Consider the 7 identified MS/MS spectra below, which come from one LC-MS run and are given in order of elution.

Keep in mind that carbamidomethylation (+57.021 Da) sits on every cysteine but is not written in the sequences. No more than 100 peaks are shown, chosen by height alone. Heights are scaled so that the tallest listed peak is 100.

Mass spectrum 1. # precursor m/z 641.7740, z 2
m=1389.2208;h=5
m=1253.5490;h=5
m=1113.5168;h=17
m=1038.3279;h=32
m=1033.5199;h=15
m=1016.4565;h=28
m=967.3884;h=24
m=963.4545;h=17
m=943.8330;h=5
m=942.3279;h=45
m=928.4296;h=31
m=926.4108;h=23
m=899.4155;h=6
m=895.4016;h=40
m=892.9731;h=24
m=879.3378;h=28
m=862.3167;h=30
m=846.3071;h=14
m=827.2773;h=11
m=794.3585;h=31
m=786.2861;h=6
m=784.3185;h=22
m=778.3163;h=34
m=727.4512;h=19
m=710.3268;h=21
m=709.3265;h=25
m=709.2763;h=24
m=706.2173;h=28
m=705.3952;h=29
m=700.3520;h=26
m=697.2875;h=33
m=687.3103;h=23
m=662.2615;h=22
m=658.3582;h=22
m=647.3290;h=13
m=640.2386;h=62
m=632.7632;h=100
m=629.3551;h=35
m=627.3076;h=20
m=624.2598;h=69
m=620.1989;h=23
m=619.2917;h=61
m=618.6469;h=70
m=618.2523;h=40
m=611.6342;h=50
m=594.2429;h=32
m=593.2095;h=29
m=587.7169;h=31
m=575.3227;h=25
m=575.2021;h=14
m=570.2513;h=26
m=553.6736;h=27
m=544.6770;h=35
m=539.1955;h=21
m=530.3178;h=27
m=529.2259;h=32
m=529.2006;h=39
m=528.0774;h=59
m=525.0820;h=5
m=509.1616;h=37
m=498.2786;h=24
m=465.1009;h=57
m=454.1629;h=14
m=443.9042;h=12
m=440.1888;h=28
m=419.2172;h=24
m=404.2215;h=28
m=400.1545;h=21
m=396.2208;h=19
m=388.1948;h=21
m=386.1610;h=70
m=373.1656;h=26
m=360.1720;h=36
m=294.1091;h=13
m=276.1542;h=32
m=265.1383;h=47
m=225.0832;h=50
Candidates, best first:
1) QGSDWM[Oxidation]SAQEK - high
Backbone bonds with an ion: 4 of 10
Neutral mass: 1281.533 Da
Peak annotations: 276.1542 y2, 404.2215 y3, 632.7632 precursor-H2O++, 709.3265 y6, 710.3268 y6 iso1, 862.3167 b8-NH3, 879.3378 b8, 895.4016 y7

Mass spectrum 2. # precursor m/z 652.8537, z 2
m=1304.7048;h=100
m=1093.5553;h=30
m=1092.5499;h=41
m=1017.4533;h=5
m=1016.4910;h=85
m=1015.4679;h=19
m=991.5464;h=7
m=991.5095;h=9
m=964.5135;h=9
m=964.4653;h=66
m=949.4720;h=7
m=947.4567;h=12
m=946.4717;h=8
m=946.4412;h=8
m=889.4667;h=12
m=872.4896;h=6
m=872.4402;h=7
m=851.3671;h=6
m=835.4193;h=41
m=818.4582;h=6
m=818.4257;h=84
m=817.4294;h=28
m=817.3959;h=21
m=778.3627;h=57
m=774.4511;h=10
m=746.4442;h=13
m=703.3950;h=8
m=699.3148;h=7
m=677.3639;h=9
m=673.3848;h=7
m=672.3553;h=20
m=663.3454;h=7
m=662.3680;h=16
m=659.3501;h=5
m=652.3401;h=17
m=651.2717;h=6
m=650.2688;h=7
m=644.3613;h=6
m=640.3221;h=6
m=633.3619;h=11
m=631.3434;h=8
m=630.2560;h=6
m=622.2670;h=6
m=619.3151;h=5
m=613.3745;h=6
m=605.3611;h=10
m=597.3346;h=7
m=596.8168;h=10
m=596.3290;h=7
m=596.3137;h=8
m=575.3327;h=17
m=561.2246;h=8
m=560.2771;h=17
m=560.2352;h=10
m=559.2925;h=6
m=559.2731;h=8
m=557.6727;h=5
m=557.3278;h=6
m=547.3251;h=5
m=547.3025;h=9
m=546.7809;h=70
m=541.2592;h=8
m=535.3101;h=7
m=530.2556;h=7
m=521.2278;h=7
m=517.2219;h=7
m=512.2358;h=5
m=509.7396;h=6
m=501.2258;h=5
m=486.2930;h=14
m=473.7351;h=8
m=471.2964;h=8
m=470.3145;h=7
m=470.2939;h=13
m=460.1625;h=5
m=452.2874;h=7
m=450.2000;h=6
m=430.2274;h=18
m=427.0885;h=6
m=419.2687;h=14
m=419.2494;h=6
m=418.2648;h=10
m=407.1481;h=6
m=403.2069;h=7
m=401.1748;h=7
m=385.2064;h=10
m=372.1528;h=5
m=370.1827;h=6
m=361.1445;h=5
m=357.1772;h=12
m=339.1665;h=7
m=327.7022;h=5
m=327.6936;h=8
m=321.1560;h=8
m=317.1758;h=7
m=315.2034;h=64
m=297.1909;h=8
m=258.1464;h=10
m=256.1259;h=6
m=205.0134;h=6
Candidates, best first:
1) LVKEYIEDPAK - very high
Backbone bonds with an ion: 8 of 10
Neutral mass: 1303.693 Da
Peak annotations: 297.1909 y3-H2O, 315.2034 y3, 430.2274 y4, 452.2874 b4-H2O, 470.2939 b4, 471.2964 b4 iso1, 473.7351 y8-H2O++, 541.2592 y5-H2O, 546.7809 y9++, 559.2731 y5, 596.3137 y10++, 596.8168 y10++ iso1, 605.3611 a5, 633.3619 b5, 672.3553 y6, 746.4442 b6, 817.3959 y7-H2O, 835.4193 y7, 946.4412 y8-H2O, 964.4653 y8, 1092.5499 y9, 1093.5553 y9 iso1, 1304.7048 precursor

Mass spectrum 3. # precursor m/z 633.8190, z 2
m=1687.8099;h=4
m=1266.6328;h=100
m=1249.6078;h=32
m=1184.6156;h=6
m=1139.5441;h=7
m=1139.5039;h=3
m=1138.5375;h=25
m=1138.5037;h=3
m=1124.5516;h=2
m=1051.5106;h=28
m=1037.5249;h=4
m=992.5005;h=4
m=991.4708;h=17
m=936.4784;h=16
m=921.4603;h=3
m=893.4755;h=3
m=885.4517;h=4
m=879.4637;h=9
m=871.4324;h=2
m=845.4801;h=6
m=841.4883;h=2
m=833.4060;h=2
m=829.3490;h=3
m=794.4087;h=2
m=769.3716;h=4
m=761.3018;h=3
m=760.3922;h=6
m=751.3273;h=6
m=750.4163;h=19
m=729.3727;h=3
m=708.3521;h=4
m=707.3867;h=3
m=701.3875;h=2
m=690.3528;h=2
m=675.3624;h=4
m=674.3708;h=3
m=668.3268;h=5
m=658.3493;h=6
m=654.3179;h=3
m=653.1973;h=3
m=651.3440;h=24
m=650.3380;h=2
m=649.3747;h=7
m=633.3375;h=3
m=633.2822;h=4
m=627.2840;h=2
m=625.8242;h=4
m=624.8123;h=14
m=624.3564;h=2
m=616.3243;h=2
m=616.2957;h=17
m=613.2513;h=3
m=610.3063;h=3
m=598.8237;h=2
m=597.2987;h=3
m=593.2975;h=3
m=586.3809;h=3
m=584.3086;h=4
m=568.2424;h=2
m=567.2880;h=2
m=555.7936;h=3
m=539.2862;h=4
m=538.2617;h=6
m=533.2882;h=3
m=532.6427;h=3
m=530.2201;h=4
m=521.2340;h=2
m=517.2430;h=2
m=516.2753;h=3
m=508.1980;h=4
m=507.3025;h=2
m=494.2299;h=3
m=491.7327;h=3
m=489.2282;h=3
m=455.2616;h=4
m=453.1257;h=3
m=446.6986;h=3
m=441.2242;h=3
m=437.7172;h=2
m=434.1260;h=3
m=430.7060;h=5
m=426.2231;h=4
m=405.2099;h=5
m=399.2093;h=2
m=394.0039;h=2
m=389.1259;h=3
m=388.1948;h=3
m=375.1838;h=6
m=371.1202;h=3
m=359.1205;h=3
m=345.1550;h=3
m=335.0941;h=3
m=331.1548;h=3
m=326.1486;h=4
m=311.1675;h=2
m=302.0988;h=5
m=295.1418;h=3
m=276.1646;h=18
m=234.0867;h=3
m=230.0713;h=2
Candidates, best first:
1) KSDGEVLFDTR - very high
Backbone bonds with an ion: 8 of 10
Neutral mass: 1265.623 Da
Peak annotations: 276.1646 y2, 302.0988 internal DGE, 331.1548 b3, 517.2430 y9-H2O++, 521.2340 y4-NH3, 538.2617 y4, 616.2957 b6, 624.8123 precursor-H2O++, 651.3440 y5, 701.3875 a7, 729.3727 b7, 750.4163 y6, 879.4637 y7, 936.4784 y8, 991.4708 b9, 1051.5106 y9, 1138.5375 y10, 1139.5441 y10 iso1, 1266.6328 precursor

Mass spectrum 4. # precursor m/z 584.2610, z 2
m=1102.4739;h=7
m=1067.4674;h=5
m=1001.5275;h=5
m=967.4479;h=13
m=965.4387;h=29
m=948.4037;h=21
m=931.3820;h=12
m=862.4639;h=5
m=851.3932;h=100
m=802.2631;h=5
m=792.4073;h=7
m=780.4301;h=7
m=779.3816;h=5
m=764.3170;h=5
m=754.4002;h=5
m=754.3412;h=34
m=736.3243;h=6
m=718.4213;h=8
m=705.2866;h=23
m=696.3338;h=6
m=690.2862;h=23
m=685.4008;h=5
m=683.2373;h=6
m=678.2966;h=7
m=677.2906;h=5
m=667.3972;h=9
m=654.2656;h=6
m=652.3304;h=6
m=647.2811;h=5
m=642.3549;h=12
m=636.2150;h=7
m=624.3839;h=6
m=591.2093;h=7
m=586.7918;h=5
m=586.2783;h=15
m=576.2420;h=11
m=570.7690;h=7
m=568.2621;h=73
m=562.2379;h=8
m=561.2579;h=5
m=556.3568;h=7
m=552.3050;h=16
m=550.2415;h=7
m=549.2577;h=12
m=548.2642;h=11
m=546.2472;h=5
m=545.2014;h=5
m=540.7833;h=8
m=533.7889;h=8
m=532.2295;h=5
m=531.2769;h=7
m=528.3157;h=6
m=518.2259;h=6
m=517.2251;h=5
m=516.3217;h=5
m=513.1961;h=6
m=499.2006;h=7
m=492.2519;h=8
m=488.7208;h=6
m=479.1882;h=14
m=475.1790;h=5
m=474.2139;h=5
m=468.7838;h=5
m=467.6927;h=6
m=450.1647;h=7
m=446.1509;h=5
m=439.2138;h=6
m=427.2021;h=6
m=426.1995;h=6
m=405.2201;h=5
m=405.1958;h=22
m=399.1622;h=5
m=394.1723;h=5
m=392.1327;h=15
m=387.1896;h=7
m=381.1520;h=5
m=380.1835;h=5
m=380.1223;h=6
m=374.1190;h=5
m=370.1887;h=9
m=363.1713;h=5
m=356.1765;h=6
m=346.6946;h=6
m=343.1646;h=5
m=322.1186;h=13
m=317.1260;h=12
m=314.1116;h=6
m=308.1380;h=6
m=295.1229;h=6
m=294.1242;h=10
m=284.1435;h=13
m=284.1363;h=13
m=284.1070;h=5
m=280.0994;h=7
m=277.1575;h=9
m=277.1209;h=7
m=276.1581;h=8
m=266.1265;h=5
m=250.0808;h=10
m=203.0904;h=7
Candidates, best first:
1) AMNPWYEEK - very high
Backbone bonds with an ion: 6 of 8
Neutral mass: 1166.507 Da
Peak annotations: 276.1581 y2, 317.1260 b3, 387.1896 y3-H2O, 405.1958 y3, 426.1995 y6++, 474.2139 y7-H2O++, 568.2621 y4, 576.2420 internal PWYE, 705.2866 internal PWYEE, 736.3243 y5-H2O, 754.3412 y5, 851.3932 y6, 948.4037 y7-NH3, 965.4387 y7

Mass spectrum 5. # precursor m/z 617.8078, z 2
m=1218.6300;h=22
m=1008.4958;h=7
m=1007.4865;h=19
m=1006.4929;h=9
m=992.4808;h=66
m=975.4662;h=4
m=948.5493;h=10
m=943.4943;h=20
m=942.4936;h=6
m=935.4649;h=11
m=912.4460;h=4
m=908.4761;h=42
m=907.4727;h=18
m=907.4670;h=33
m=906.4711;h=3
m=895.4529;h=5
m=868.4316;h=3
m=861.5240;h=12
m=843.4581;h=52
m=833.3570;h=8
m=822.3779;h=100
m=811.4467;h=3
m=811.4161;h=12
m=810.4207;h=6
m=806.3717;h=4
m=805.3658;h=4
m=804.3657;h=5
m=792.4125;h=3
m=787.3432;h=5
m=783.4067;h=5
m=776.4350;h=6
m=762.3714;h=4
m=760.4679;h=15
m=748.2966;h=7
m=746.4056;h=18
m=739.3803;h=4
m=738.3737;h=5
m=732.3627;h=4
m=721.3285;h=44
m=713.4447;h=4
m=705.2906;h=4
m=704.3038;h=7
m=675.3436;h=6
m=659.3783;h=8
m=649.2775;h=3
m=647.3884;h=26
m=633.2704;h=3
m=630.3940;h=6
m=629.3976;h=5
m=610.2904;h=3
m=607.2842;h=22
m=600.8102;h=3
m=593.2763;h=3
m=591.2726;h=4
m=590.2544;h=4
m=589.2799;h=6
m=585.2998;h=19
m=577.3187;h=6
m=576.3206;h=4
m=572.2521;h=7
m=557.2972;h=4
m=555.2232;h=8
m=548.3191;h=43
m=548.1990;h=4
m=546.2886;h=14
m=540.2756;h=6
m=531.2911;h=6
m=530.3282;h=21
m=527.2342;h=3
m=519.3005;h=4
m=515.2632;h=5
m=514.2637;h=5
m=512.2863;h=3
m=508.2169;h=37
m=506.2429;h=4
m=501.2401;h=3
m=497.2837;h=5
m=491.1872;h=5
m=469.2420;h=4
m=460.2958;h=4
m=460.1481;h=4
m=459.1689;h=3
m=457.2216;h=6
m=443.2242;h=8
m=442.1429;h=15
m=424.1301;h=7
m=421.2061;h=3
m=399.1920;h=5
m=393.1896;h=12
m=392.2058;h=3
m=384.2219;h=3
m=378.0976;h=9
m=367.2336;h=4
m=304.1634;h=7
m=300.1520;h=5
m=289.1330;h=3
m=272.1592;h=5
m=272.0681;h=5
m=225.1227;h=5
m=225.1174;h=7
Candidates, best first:
1) ELGLTNVDSMR - very high
Backbone bonds with an ion: 7 of 10
Neutral mass: 1233.601 Da
Peak annotations: 225.1227 b2-H2O, 272.1592 a3, 289.1330 y2-NH3, 300.1520 b3, 393.1896 y3, 491.1872 y4-NH3, 508.2169 y4, 589.2799 y5-H2O, 590.2544 y5-NH3, 607.2842 y5, 704.3038 y6-NH3, 721.3285 y6, 804.3657 y7-H2O, 805.3658 y7-H2O iso1, 806.3717 y7-H2O iso2, 822.3779 y7, 935.4649 y8, 975.4662 y9-NH3, 992.4808 y9

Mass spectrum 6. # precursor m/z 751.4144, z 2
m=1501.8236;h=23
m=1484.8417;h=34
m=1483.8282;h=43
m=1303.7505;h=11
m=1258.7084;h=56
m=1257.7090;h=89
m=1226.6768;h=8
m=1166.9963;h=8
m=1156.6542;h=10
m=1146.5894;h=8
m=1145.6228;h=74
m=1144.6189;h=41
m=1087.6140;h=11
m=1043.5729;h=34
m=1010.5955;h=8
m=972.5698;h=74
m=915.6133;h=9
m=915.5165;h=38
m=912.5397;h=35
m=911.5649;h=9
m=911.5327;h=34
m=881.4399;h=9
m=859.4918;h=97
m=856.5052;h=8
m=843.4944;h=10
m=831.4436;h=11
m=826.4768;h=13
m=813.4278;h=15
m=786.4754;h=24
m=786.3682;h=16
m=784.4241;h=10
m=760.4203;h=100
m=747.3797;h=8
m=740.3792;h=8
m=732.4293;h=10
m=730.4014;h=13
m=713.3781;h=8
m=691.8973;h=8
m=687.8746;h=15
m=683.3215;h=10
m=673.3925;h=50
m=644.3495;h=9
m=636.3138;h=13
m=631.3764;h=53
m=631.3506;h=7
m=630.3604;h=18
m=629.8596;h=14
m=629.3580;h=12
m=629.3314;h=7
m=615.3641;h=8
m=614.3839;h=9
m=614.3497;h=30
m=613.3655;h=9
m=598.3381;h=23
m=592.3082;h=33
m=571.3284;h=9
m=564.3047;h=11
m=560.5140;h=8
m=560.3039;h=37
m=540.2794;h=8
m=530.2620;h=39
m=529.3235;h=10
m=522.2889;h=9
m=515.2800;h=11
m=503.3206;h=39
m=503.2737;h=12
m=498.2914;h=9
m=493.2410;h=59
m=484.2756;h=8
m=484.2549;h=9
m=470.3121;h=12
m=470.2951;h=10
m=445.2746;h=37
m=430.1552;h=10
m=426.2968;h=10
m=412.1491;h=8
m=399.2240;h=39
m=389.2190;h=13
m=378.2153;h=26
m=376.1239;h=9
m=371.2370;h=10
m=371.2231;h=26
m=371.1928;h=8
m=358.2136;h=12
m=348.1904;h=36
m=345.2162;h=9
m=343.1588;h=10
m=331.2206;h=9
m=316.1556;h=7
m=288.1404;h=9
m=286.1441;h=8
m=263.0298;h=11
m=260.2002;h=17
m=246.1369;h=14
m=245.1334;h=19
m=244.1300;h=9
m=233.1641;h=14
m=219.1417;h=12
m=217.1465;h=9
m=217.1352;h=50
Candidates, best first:
1) MILGDLVEQGSVLK - very high
Backbone bonds with an ion: 9 of 13
Neutral mass: 1500.814 Da
Peak annotations: 217.1352 a2, 244.1300 internal GSV, 245.1334 b2, 260.2002 y2, 358.2136 b3, 399.2240 internal ILGD, 503.3206 y5, 530.2620 b5, 564.3047 y11-NH3++, 613.3655 y6-H2O, 614.3497 y6-NH3, 629.3580 y12++, 629.8596 y12++ iso1, 630.3604 y12++ iso2, 631.3764 y6, 760.4203 y7, 859.4918 y8, 972.5698 y9, 1087.6140 y10, 1144.6189 y11, 1257.7090 y12, 1258.7084 y12 iso1

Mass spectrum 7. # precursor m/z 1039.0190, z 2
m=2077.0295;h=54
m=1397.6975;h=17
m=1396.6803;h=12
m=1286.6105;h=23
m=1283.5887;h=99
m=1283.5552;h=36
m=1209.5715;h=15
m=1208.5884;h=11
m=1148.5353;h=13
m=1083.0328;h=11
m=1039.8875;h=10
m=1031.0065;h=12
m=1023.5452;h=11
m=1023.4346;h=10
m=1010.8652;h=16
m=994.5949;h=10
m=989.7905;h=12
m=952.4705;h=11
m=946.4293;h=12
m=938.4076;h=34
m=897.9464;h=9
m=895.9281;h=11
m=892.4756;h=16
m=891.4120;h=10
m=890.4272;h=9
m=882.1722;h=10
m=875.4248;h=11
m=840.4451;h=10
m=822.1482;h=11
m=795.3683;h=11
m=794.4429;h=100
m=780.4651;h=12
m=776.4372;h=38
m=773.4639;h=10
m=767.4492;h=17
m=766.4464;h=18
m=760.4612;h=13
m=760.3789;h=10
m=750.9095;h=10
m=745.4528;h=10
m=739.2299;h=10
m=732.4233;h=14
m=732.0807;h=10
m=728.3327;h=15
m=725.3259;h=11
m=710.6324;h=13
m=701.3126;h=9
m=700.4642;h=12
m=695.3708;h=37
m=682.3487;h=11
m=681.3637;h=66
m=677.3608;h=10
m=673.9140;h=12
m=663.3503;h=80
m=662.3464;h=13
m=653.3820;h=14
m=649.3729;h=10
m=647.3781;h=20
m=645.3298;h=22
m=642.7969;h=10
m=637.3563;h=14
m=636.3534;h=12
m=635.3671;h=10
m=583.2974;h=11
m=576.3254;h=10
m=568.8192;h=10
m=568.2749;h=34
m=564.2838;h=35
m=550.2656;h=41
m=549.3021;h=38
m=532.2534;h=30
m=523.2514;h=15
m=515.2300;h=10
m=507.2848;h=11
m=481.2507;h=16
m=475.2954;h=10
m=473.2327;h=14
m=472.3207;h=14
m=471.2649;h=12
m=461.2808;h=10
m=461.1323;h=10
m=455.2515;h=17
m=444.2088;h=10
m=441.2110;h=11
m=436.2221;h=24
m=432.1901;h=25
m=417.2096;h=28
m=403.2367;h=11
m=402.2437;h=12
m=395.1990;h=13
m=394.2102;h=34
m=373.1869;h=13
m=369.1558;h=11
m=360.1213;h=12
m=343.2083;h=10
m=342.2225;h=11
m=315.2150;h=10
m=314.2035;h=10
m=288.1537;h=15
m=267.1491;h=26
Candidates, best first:
1) FFVSSLIPFTDGNKEGYVG - high
Backbone bonds with an ion: 7 of 18
Neutral mass: 2076.023 Da
Peak annotations: 267.1491 a2, 288.1537 internal SSL, 394.2102 b3, 395.1990 y4, 481.2507 b4, 550.2656 b5-H2O, 568.2749 b5, 663.3503 b6-H2O, 681.3637 b6, 766.4464 a7, 767.4492 a7 iso1, 776.4372 b7-H2O, 794.4429 b7, 938.4076 y9, 1283.5887 y12, 1396.6803 y13, 2077.0295 precursor

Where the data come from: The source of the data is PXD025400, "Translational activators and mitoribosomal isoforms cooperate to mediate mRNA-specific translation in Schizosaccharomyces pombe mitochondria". Biological source: Schizosaccharomyces pombe 927. The study identifies translational activators (Cbp7, Cbp8) and partners controlling Cytb and Cox1 synthesis in fission yeast mitochondria. cMyc-tagged Cbp7, Mrh5 and Ppr4 were immunoprecipitated from mitochondrial extracts, with an untagged wild type as control, and co-purifying proteins were identified by LC-MS/MS. Anti-cMyc immunoprecipitation from mitochondria (Mg2+), short SDS-PAGE migration, Coomassie staining, in-gel trypsin digestion; nanoElute C18 Aurora column 100 min gradient, timsTOF Pro PASEF DDA, m/z 100-1700. Enzyme: trypsin. Note that the instrument was timsTOF Pro.